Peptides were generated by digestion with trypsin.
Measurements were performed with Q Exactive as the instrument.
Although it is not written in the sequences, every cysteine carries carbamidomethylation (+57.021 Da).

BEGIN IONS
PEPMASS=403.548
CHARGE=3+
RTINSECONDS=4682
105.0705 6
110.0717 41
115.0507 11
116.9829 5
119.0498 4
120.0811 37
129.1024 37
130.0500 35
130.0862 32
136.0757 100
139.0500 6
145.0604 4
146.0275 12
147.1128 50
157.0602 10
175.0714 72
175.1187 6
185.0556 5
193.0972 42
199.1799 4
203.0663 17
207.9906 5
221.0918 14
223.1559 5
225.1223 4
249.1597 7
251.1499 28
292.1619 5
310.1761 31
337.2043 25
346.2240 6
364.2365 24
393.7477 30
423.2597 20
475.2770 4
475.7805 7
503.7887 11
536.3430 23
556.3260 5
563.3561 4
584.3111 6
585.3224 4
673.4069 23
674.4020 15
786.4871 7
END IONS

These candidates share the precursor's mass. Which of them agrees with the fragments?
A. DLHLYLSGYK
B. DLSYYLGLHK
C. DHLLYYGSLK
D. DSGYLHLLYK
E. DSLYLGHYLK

It's D: DSGYLHLLYK.

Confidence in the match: 0.99
Fragment matches: imm H = 110.0717; y1-H2O = 129.1024; y1-NH3 = 130.0862; imm Y = 136.0757; int(SG) = 145.0604; y1 = 147.1128; a2 = 175.0714; b2-H2O = 185.0556; int(GY-CO) = 193.0972; b2 = 203.0663; int(GY) = 221.0918; int(LH-CO) = 223.1559; int(LH) = 251.1499; y2 = 310.1761; y5++ = 337.2043; int(LHL) = 364.2365; y6++ = 393.7477; y3 = 423.2597; y7++ = 475.2770; y8++ = 503.7887; y4 = 536.3430; y5 = 673.4069; y6 = 786.4871